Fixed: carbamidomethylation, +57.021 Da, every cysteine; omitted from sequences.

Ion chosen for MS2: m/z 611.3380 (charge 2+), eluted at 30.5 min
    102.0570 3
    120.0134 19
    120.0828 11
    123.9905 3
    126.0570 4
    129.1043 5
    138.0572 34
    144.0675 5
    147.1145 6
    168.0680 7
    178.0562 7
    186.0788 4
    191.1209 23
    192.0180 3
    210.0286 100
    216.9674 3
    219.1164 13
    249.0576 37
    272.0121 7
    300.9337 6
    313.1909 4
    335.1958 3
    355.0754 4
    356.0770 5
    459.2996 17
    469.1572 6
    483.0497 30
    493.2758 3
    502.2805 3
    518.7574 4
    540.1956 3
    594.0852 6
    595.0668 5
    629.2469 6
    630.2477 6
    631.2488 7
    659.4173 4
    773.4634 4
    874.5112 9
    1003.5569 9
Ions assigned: {"y1 +K": 147.1145, "y4 +PSK": 459.2996, "y6 +SL": 659.4173, "y7 +N": 773.4634, "y8 +T": 874.5112, "y9 +E": 1003.5569, "y9++": 502.2805, "b2 +AF": 219.1164, "y1-H2O": 129.1043, "y9-H2O++": 493.2758, "a2": 191.1209, "int PSK": 313.1909, "imm(E)": 102.0570, "imm(F)": 120.0828}
Top hit: AFETNSLPSKK (secure)
PTMs: none
Calculated mass: 1220.6401 Da
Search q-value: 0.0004
Observed mass: 1220.661 Da

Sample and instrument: Experimental condition: material: bacterial cells; medium: meat simulation medium; time: exponential growth phase. The protease here was trypsin. The mass spectrometer used was Q Exactive HF-X, with HCD as the fragmentation method.